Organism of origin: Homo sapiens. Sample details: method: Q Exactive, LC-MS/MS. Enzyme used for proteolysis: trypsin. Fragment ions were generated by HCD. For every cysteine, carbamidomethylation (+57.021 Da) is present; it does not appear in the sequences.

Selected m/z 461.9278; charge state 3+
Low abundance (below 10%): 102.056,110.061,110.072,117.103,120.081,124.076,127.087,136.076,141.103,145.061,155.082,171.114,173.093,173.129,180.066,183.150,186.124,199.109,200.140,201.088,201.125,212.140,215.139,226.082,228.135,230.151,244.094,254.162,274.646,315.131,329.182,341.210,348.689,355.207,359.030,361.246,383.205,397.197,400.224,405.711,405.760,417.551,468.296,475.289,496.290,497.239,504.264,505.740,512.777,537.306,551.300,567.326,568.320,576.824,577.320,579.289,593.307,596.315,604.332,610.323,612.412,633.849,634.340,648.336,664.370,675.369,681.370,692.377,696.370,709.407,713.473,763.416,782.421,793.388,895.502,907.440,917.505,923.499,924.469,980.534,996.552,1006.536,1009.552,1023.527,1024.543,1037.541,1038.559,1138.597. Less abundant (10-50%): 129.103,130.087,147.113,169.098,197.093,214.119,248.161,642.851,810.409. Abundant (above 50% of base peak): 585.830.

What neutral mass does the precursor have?
Take the m/z, subtract 1.00728, multiply what remains by 3, and you get 1382.762 Da.

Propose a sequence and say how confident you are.
VNPREIAENITK
Est. probability: 99%
Alternatives: none found

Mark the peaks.
147.113: y1
248.161: y2
361.246: y3
475.289: y4
604.332: y5
675.369: y6
917.505: y8
537.306: y9^2
585.830: y10^2
642.851: y11^2
214.119: b2
596.315: b5
709.407: b6
355.207: b6^2
1023.527: b9
129.103: y1-18
130.087: y1-17
230.151: y2-18
329.182: y6-18^2
576.824: y10-18^2
577.320: y10-17^2
633.849: y11-18^2
634.340: y11-17^2
197.093: b2-17
579.289: b5-17
692.377: b6-17
763.416: b7-17
610.323: b11-18^2
186.124: a2
568.320: a5
173.093: internal-AE-28
200.140: internal-NI-28
201.088: internal-AE
215.139: internal-IT
226.082: internal-EN-18
228.135: internal-NI
244.094: internal-EN
254.162: internal-PR
315.131: internal-AEN
383.205: internal-PRE
496.290: internal-PREI
567.326: internal-PREIA
696.370: internal-PREIAE
102.056: immonium E

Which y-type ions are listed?
y1, y2, y3, y4, y5, y6, y8, y9, y10 and y11.